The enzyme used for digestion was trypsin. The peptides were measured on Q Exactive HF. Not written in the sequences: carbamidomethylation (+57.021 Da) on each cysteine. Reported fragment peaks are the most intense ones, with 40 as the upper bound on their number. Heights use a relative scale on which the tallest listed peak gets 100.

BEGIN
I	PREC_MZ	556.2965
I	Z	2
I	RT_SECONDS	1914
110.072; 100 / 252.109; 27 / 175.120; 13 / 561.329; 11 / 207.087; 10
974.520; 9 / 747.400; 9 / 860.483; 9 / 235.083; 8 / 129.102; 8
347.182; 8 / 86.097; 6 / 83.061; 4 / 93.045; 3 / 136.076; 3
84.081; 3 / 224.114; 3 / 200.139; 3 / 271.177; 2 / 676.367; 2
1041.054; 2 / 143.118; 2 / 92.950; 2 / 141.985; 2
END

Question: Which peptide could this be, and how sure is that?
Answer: HNIADTTALR 99%

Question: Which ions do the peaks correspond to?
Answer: Imm-L/I at 86.097; Imm-H at 110.072; y1+ at 175.120; a2+ at 224.114; b2-NH3+ at 235.083; b2+ at 252.109; y2-NH3+ at 271.177; b3-H2O+ at 347.182; y5+ at 561.329; y6+ at 676.367; y7+ at 747.400; y8+ at 860.483; y9+ at 974.520

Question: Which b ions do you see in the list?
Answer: b2.

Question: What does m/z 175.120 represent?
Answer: The m/z 175.120 peak is y1+, meaning the last residue (R), charge 1+.

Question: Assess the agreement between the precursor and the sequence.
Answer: Referenced to the computed m/z of 556.2964, the error is +0.2 ppm.

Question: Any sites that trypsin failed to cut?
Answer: Missed cleavages: none.